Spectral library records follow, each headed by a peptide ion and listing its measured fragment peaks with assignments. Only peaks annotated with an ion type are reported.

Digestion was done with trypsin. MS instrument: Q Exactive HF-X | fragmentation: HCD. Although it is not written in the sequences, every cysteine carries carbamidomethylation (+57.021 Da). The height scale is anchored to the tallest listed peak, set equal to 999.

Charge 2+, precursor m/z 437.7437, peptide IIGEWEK
```text
m=102.057 i=40 "immonium E"
m=129.104 i=261 "y1-H2O"
m=130.088 i=109 "y1-NH3"
m=147.115 i=224 "y1"
m=159.094 i=266 "immonium W"
m=199.183 i=848 "a2"
m=227.179 i=120 "b2"
m=258.149 i=127 "y2-H2O"
m=276.159 i=140 "y2"
m=300.161 i=36 "internal IGE"
m=373.156 i=111 "internal GEW"
m=429.235 i=31 "p-NH3++"
m=462.241 i=227 "y3"
m=502.200 i=85 "internal GEWE"
m=591.283 i=33 "y4"
m=648.308 i=999 "y5"
m=761.394 i=377 "y6"
```
Match probability: 99%